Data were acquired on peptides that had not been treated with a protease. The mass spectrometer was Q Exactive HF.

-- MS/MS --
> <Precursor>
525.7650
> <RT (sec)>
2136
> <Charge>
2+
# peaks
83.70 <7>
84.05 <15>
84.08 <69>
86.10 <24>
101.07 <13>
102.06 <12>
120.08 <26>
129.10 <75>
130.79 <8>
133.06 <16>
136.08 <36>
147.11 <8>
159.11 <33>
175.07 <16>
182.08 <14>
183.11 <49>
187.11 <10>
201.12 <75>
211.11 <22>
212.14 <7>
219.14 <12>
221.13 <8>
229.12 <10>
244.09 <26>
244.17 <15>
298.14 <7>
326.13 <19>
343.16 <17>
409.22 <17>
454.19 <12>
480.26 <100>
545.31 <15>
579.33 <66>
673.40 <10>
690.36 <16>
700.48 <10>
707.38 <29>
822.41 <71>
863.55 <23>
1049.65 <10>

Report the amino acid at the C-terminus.
Y, tyrosine.

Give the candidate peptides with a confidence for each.
EVDQVARAY, probability 0.99

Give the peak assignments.
imm E-H2O: 84.05
imm Q: 101.07
a1: 102.06
imm Y: 136.08
y1: 182.08
a2: 201.12
b2-H2O: 211.11
b2: 229.12
int(DQ): 244.09
b3-H2O: 326.13
int(VDQ): 343.16
y3: 409.22
b4-H2O: 454.19
y4: 480.26
y5: 579.33
y6-NH3: 690.36
y6: 707.38
y7: 822.41

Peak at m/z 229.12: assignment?
The peak at m/z 229.12 belongs to b2, i.e. the first 2 residues (EV), charge 1+.

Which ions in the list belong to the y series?
y1, y3, y4, y5, y6 and y7.

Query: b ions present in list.
b2.

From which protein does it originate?
Protein SCO1 homolog, mitochondrial (SCO1, O75880), residues 233 to 241.